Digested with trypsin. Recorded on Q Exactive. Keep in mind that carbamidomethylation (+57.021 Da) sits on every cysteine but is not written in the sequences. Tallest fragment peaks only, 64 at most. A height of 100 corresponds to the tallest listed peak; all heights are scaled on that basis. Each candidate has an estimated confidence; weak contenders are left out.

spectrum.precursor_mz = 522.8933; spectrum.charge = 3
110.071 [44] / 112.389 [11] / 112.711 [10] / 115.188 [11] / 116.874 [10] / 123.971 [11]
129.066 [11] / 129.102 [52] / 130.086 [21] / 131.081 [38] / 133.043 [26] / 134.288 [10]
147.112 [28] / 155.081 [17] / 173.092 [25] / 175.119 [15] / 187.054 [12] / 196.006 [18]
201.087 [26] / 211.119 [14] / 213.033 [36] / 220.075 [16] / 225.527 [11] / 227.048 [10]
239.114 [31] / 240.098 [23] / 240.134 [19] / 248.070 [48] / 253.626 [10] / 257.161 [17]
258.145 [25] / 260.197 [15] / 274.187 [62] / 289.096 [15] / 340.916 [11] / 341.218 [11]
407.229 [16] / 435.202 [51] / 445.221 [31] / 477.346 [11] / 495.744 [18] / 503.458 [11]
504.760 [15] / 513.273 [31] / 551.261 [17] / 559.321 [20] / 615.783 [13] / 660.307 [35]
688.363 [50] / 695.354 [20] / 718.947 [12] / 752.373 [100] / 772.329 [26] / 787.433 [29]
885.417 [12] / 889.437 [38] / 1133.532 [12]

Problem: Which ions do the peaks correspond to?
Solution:
| m/z | ion |
|---|---|
| 147.112 | y1 |
| 435.202 | y3 |
| 695.354 | y5 |
| 752.373 | y6 |
| 889.437 | y7 |
| 445.221 | y7^2+ |
| 495.744 | y8^2+ |
| 660.307 | y11^2+ |
| 248.070 | b2 |
| 129.102 | y1-H2O |
| 130.086 | y1-NH3 |
| 257.161 | y2-H2O |
| 258.145 | y2-NH3 |
| 551.261 | y9-H2O^2+ |
| 615.783 | y10-H2O^2+ |
| 220.075 | a2 |
| 110.071 | immonium H |
| 133.043 | immonium C(cam) |

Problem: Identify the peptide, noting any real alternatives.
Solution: SCAEETHGFICQK, very strong, 99%

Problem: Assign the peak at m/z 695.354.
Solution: m/z: 695.354 | Ion: y5 | Description: the last 5 residues (FICQK), charge 1+

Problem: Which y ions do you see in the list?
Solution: y1, y3, y5, y6, y7, y8 and y11.

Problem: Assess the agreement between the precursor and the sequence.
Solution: The expected m/z is 522.8940, making the error -1.4 ppm.

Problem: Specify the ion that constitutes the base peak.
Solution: m/z 752.373 is assigned as y6, that is, the last 6 residues (GFICQK), charge 1+.